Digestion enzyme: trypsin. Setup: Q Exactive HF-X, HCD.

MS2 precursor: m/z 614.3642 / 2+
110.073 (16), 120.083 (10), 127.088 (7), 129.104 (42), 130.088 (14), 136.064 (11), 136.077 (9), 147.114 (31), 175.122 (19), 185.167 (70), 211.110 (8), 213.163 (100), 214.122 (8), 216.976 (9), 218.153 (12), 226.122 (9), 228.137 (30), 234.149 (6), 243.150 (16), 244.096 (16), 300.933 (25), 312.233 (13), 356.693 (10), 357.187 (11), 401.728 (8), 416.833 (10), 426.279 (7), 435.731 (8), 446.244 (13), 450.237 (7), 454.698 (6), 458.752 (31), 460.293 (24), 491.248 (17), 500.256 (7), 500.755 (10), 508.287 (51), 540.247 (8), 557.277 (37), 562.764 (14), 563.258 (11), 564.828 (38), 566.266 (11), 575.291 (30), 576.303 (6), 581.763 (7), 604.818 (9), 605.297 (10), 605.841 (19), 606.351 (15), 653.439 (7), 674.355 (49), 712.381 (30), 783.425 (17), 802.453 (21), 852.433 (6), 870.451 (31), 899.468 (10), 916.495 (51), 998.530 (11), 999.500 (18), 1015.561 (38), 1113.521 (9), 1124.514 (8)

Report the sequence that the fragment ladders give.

Charge 2+ and m/z 614.3642 put the neutral mass of the precursor at 1226.714 Da.

y series, read from the C-terminus, beginning at water plus a proton (19.018):
y1 147.114: +128.096 = K
y2 218.153: +71.039 = A
y4 446.244: +228.091 = a gap consistent with M + P, or N + N
y5 575.291: +129.047 = E
y6 674.355: +99.064 = V
y7 802.453: +128.098 = K
y8 916.495: +114.042 = N
y9 1015.561: +99.066 = V
From the final y ion to the whole peptide (MH+): 212.16 = a gap consistent with L/I + V

b ladder as read from the N-terminus, with a proton (1.007) as the base:
b2 213.163: +212.156 = a gap consistent with L/I + V
b3 312.233: +99.070 = V
b4 426.279: +114.046 = N
b6 653.439: +227.160 = a gap consistent with K + V

What the steps support is [gap 212.156]VNKVE[gap 228.091]AK; they leave the rest open.

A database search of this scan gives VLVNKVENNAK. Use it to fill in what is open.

- VL: calculated 212.152, observed 212.156
- NN: calculated 228.086, observed 228.091
Total: 1226.698 Da calculated, 1226.714 Da from the precursor.

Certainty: 0.99
Peak identities: y1-18 = 129.104 | y1-17 = 130.088 | y1 = 147.114 | a2 = 185.167 | b2 = 213.163 | int. VN = 214.122 | y2 = 218.153 | int. NK = 243.150 | int. EN = 244.096 | b3 = 312.233 | y7^2 = 401.728 | b4 = 426.279 | y4 = 446.244 | y8-17^2 = 450.237 | y8^2 = 458.752 | y9^2 = 508.287 | y5-18 = 557.277 | y10^2 = 564.828 | y5 = 575.291 | p-17^2 = 605.841 | b6 = 653.439 | y6 = 674.355 | y7 = 802.453 | y8-17 = 899.468 | y8 = 916.495 | y9-17 = 998.530 | y9 = 1015.561
Likely co-fragmented peptide: INESAHDATLR [z=2] - y1 = 175.122 | b2 = 228.137 | y4 = 460.293 | y6 = 712.381 | y7 = 783.425 | y8 = 870.451 | y9 = 999.500